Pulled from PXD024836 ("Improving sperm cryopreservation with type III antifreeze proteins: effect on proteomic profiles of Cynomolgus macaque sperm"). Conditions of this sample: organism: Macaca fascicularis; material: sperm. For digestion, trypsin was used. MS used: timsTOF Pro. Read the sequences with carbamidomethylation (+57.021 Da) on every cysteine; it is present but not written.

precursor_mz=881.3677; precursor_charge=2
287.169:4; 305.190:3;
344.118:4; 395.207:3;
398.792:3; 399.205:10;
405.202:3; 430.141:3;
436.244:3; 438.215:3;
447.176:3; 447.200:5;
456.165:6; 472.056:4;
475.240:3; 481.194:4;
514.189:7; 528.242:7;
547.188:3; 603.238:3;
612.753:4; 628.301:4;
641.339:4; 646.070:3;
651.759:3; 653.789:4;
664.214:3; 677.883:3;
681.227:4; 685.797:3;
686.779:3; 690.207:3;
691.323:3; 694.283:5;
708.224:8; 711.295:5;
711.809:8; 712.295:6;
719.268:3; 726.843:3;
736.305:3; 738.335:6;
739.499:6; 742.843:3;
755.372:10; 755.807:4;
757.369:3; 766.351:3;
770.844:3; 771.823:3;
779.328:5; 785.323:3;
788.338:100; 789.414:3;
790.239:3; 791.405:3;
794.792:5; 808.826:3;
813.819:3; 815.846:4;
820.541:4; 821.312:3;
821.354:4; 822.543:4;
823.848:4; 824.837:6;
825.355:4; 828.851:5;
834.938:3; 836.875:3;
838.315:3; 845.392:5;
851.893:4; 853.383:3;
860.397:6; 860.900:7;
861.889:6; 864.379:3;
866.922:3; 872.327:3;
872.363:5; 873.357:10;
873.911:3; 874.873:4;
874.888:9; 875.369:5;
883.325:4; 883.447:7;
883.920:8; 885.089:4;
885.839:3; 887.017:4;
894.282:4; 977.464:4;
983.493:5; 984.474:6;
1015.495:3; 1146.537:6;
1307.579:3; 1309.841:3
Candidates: {"DAPGDCYDINLESHR": 0.99}
PTMs: only the fixed ones
Chemical formula: C72H108N22O28S
Error: -12.2 ppm
Intensity explained: 36%
Backbone bonds with an ion: 11 of 14
Precursor neutral mass: 1760.721 Da
Stretches of unproven order: P3-G4, S13-R15
Assigned peaks: 399.205 (y3); 528.242 (y4); 641.339 (y5); 755.372 (y6); 983.493 (y8); 1146.537 (y9); 653.789 (y10²⁺); 711.295 (y11²⁺); 788.338 (y13²⁺); 823.848 (y14²⁺); 456.165 (b5); 894.282 (b8); 738.335 (y6-NH3); 779.328 (y13-H2O²⁺); 872.363 (p-H2O²⁺); 708.224 (internal PGDCYD)